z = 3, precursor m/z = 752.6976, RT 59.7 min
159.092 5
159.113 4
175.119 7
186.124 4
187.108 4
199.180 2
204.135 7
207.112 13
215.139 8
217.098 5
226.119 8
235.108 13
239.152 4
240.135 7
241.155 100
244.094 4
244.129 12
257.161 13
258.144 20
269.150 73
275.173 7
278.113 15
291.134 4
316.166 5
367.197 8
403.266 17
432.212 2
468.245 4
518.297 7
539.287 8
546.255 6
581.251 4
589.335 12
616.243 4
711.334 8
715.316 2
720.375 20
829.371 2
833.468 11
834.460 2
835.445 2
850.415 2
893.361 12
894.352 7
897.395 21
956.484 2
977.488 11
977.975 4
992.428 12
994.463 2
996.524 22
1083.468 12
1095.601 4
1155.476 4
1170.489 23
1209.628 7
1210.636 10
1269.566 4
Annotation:
- 241.155: a2
- 269.150: b2
- 996.524: y8
- 720.375: y6
- 258.144: y2-17
- 403.266: y3
- 278.113: internal YN
- 257.161: y2-18
- 893.361: b7-17
- 244.129: internal DK
- 589.335: y5
- 833.468: y7
- 1210.636: y10 isotope
- 539.287: y9-18^2
- 1209.628: y10
- 275.173: y2
- 518.297: y4
- 546.255: b4
- 581.251: b9^2
- 1095.601: y9
- 432.212: b3
- 994.463: y16^2
Interpretation: (+26.02)-LEYNYNSHNVYIMADKQK
Assignment confidence: fairly high, 85%
PTMs: an acetaldehyde adduct on the N-terminus
Theoretical neutral mass: 2255.0681 Da
Intensity explained: 62%
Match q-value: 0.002
Protein's organism: Aequorea victoria
Observed mass: 2255.071 Da
Order taken from the database: L1-E2, Y5-H8, Q17-K18

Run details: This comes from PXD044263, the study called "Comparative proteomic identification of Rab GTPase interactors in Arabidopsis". Taxon: Arabidopsis thaliana. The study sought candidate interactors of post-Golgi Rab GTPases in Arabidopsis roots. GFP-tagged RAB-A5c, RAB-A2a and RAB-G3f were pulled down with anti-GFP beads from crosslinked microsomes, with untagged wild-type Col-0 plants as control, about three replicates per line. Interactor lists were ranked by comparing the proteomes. Experimental condition: strain: Col-0; material: roots; treatment: naphthyl acetic acid; dose: 5 µM; time: 3 days after treatment (17 days growth); medium: 0.3x Murashige and Skoog, 1% sucrose, liquid; extract: anti-GFP co-immunoprecipitation of crosslinked microsomes. Cleaved with trypsin. Tandem mass spectra were obtained on Q Exactive.